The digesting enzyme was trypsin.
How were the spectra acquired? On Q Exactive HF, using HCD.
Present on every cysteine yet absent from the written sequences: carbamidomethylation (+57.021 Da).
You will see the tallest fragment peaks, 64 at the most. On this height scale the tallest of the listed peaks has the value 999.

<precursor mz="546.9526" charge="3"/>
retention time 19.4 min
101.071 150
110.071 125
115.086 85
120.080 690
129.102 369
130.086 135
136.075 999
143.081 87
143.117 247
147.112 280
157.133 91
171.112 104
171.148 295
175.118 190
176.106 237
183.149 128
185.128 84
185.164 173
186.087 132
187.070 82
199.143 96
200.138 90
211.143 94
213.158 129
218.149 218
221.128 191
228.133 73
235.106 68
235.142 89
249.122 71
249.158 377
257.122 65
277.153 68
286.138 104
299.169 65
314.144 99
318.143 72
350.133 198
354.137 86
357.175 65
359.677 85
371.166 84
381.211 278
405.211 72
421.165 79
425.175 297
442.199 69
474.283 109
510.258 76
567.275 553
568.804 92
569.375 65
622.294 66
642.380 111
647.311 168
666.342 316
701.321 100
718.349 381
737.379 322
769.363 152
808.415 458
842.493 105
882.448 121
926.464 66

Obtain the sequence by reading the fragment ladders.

Precursor m/z = 546.9526, charge = 3+, neutral mass = 1637.836 Da.

y ions: C-terminus first, starting mass water plus a proton (19.018):
y1 147.112: +128.094 = K
y2 218.149: +71.037 = A
y3 381.211: +163.062 = Y
y4 510.258: +129.047 = E
y5 567.275: +57.017 = G
y6 666.342: +99.067 = V
y7 737.379: +71.037 = A
y8 808.415: +71.036 = A
Final y -> MH+: 830.43 = a stretch of undetermined residues

Start at 1.007 (a proton) and follow the b series from the N-terminus:
b2 277.153: +276.146 = perhaps L/I + Y (order unknown)
b3 405.211: +128.058 = Q
b(n) 647.311: +242.100 = perhaps N + Q (order unknown)
b(n) 718.349: +71.038 = A

b 718.349 plus y 808.415 differs from the neutral mass plus two protons by 113.09 = L/I

The steps fix [gap 276.146]Q[gap 242.100]ALAAVGEYAK, where a mass stands for residues that they leave open. Mass does not tell L from I, so L stands for either.

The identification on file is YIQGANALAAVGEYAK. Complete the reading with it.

276.146 Da is YI, whose residues add up to 276.147.
242.100 Da is GAN, whose residues add up to 242.102.
Its calculated mass is 1637.841 Da, and the precursor gives 1637.836.

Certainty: firm, 99%
Peak assignments: 101.07 is Imm-Q, 115.09 is internal-AA-CO, 129.10 is y1-H2O, 130.09 is y1-NH3, 136.08 is Imm-Y, 143.08 is internal-AA, 143.12 is internal-AV-CO, 147.11 is y1, 157.13 is internal-AL-CO, 171.11 is internal-AV, 185.13 is internal-AL, 186.09 is internal-QG, 187.07 is internal-GE, 200.14 is y2-H2O, 218.15 is y2, 228.13 is internal-AVG, 235.11 is internal-YA, 249.16 is a2, 257.12 is internal-QGA, 277.15 is b2, 286.14 is internal-VGE, 299.17 is internal-IQG, 314.14 is internal-GANA, 350.13 is internal-GEY, 357.18 is internal-AVGE, 371.17 is internal-QGAN, 381.21 is y3, 405.21 is b3, 510.26 is y4, 567.28 is y5, 647.31 is b6, 666.34 is y6, 701.32 is b7-NH3, 718.35 is b7, 737.38 is y7, 808.42 is y8